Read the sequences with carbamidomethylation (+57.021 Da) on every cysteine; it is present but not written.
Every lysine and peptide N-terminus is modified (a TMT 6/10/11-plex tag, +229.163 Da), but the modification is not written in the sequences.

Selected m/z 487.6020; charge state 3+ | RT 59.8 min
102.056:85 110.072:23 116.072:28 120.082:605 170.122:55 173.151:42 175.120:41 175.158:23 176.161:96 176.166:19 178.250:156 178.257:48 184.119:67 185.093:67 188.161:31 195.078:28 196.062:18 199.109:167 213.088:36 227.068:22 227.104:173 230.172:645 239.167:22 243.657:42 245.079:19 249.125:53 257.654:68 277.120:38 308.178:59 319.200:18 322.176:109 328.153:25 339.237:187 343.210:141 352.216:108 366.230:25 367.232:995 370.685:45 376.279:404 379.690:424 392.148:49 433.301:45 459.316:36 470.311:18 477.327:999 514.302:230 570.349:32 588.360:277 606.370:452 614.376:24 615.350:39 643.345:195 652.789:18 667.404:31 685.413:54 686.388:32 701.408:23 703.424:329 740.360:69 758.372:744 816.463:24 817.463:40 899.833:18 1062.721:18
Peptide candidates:
1) HFEDPETK (0.99)
PTMs: only the fixed ones; Chemical formula: C60[13C]8H103N13[15N]2O20; Precursor mass error: +8.8 ppm; Intensity explained: 88%; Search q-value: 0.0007; Protein's organism: Desulfitobacterium hafniense; Observed mass: 1459.784 Da; Stretches of unproven order: none
Ions assigned:
477.327  y2
367.232  b1
758.372  b4
230.172  whole tag
120.082  immonium F
606.370  y3
379.690  b4^2
376.279  y1
703.424  y4
588.360  y3-H2O
514.302  b2
643.345  b3
339.237  a1
227.104  int PE
199.109  int PE-CO
343.210  y4-H2O^2
322.176  b3^2
352.216  y4^2
102.056  immonium E
740.360  b4-H2O
257.654  b2^2
185.093  int DP-CO
184.119  b1^2
685.413  y4-H2O
249.125  int FE-CO
392.148  int FED
370.685  b4-H2O^2
615.350  a3
277.120  int FE
459.316  y2-H2O
213.088  int DP
328.153  int PET
110.072  immonium H
227.068  int ED-H2O
239.167  y2^2
245.079  int ED

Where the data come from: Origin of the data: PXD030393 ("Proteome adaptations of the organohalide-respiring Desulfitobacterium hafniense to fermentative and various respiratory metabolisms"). Organism: Desulfitobacterium hafniense DCB-2. Sample details: strain: DCB-2; material: cells; extract: OFF-Gel peptide fraction; fraction: 03. Protein cleavage by trypsin. Which instrument and fragmentation? Orbitrap Fusion Lumos and HCD.